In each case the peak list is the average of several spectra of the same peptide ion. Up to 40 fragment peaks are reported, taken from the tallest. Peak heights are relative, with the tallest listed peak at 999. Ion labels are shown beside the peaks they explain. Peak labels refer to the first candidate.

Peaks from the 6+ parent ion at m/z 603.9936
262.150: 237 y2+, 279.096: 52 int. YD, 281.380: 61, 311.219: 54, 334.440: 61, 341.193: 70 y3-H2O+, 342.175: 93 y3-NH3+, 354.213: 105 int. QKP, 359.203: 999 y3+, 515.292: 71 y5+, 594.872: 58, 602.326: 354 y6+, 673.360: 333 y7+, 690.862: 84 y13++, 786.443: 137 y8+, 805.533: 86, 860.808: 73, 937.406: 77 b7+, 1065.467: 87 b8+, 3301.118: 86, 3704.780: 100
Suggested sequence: VGYMHWYQQKPGKAPKLLIYDTSKLASGVPSR
P(correct): 90%
Chemical formula: C167H260N44O44S; Bonds covered: 9 of 31

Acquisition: Tandem mass spectra were obtained by HCD.